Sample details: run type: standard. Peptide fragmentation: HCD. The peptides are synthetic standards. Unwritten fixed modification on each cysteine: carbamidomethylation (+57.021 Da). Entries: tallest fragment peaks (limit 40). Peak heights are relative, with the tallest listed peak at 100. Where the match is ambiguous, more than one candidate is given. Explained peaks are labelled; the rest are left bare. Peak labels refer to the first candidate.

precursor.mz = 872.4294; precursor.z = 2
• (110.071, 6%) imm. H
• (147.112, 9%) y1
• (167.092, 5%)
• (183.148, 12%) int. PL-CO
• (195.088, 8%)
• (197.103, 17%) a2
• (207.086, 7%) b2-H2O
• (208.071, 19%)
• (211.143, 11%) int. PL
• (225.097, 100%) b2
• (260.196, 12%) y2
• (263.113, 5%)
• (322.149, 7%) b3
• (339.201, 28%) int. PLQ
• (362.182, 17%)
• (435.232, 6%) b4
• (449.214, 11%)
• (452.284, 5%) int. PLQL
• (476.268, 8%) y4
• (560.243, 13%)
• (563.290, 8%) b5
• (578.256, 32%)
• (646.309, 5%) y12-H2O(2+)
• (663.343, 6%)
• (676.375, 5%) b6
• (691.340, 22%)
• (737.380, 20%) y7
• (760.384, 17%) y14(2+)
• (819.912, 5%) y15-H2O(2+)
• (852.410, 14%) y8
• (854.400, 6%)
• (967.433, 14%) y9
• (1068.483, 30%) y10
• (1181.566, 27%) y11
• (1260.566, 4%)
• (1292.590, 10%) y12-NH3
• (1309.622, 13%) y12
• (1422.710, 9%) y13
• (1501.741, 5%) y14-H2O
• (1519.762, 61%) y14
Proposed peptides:
1) SHPLQLTDDGGFSEIK, 99%
Backbone bonds with an ion: 11 of 15
Observed mass: 1742.844 Da
Order not fixed by the main ion series: S1-H2, G10-F12, S13-E14